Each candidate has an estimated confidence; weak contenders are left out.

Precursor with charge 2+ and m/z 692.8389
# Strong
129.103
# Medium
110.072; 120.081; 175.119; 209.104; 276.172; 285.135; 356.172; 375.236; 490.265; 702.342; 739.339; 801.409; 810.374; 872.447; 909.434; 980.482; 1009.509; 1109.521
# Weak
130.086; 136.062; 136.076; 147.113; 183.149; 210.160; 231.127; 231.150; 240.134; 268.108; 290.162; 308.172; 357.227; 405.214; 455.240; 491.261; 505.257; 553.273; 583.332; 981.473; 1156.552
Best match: FKEAVAGEYGSAR
Confidence: strong, 90%
Mods: none; Molecular formula: C61H93N17O20; Calculated mass: 1383.6783 Da; Error: -10.8 ppm; Share of listed intensity explained: 32%; Cleavages seen: 7 of 12; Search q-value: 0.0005; Protein: Uncharacterized protein (NCU03554, Q7RWQ3); Measured neutral mass: 1383.663 Da; Order taken from the database: F1-K2, G7-E8, Y9-A12
Identified fragments: 120.081 = immonium F, 136.076 = immonium Y, 175.119 = y1, 276.172 = b2, 405.214 = b3, 553.273 = y5, 739.339 = y7, 810.374 = y8, 909.434 = y9, 980.482 = y10, 1109.521 = y11

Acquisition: The sample was obtained from Neurospora crassa. Conditions of this sample: strain: FGSC 2489; genotype: wild type; medium: Vogel's salts, pre-grown on 2% sucrose; treatment: D-galacturonic acid + L-rhamnose; dose: 1 mM each; time: 2 minute. Digestion enzyme: trypsin. The instrument used was Q Exactive.